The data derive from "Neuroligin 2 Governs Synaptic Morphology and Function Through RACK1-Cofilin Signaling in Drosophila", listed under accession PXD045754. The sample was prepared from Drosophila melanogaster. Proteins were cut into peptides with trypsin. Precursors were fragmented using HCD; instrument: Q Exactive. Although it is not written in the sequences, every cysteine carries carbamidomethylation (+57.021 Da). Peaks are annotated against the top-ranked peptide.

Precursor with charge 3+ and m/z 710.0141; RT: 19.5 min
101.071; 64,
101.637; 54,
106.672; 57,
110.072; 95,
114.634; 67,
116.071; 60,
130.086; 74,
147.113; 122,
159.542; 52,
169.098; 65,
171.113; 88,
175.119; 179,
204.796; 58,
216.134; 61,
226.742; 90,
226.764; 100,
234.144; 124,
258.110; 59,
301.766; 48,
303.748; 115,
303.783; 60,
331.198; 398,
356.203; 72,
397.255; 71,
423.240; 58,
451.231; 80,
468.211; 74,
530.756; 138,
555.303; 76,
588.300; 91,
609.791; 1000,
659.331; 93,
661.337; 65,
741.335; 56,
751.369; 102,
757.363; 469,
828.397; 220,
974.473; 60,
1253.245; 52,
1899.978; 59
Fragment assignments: y1 +K (147.113) | y2 +S (234.144) | y3 +P (331.198) | y6 +EGA (588.300) | y7 +A (659.331) | y10 +SEV (974.473) | b3 +RAQ (356.203) | b5 +AQ (555.303) | b7 +SD (757.363) | b8 +A (828.397) | y1-NH3 (130.086) | y2-H2O (216.134) | internal-AEG (258.110) | Imm-Q (101.071)
Sequence: RAQAQSDAPTQSEVAEGAPSK
Confidence: near certain
Other contenders: none
Chemical formula: C86H142N28O35; Precursor error: +0.6 ppm; Share of listed intensity explained: 40%; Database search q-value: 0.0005; From protein: Ryanodine receptor (RyR, Q24498); Position in protein: 2285-2305; Taxon: Drosophila melanogaster; Neutral mass: 2127.020 Da; Stretches of unproven order: R1-Q3, A4-Q5, S6-D7, P9-Q11, S12-V14, E16-A18